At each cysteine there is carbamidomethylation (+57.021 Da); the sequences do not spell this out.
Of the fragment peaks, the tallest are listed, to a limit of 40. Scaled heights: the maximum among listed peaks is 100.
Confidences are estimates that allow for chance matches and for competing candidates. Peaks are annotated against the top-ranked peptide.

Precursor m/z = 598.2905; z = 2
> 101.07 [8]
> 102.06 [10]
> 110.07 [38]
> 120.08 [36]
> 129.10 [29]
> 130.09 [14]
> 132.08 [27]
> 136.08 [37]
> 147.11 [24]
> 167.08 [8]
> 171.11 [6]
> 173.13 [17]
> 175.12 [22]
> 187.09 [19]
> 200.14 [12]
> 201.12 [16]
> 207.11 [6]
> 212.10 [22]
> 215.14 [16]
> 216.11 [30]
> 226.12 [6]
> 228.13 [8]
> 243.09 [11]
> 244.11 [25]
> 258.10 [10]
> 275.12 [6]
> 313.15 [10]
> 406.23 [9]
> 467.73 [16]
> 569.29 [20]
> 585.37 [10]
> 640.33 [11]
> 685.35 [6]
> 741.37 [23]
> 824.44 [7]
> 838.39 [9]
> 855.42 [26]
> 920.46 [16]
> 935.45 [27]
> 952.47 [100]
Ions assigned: 129.10 y1-H2O, 130.09 y1-NH3, 136.08 immonium Y, 147.11 y1, 212.10 int. PN, 216.11 a2, 244.11 b2, 313.15 int. PNT, 406.23 y4, 467.73 y9-H2O++, 569.29 y5, 640.33 y6, 741.37 y7, 838.39 y8-NH3, 855.42 y8, 935.45 y9-NH3, 952.47 y9
Leading candidate: GWPNTAYGTTK [99%]
Chemical formula: C54H78N14O17
Precursor mass error: -0.4 ppm
Matched intensity: 57%
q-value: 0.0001
From protein: carbonyl reductase (NADPH) (cbr1l, A0A8N7UZW2)
Measured neutral mass: 1194.566 Da

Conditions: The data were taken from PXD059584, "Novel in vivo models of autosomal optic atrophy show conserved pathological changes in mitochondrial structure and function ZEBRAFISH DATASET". Taxonomy: Danio rerio. 25 larval heads lysed in LYSE buffer with beads and sonication; iST kit (PreOmics) digestion; C18 nano-LC (Ultimate 3000 RSLCnano) on Q Exactive, HCD; MaxQuant label-free quantification. Recorded for this sample: material: larval heads. The protein sample was treated with trypsin for digestion. Acquired on Q Exactive. Charge deconvolution was applied to those fragments whose charge was readable.